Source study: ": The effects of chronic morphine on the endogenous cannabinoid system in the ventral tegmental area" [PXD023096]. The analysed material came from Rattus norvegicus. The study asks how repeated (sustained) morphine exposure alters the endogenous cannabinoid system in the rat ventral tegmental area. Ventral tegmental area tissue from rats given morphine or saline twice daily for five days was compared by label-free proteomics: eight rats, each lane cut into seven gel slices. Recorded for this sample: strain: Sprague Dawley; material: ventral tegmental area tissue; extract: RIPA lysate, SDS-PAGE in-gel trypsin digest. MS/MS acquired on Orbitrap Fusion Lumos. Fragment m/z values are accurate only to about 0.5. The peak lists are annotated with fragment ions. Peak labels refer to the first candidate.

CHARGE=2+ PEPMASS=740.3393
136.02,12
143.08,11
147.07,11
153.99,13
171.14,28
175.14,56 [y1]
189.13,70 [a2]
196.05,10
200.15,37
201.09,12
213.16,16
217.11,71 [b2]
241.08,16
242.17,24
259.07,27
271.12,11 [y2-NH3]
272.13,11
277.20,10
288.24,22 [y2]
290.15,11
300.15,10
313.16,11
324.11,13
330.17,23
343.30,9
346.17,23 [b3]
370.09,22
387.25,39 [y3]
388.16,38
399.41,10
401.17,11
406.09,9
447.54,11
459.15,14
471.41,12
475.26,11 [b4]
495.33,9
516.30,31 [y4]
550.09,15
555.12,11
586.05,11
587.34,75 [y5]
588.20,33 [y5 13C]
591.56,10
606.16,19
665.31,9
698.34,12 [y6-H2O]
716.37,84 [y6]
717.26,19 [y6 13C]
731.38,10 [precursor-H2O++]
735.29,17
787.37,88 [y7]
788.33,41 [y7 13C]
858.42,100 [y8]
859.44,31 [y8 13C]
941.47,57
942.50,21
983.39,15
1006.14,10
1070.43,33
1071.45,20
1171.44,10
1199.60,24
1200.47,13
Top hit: SEEEM[Oxidation]AAEAEVLR [confident]
Mods: oxidation on M5 | Elemental formula: C59H98N16O26S | Matched intensity: 53% | Bonds covered: 11 of 12 | Protein match: Bis(5'-adenosyl)-triphosphatase (Fhit, Q9JIX3) | Precursor neutral mass: 1478.664 Da | Order not fixed by the main ion series: S1-E2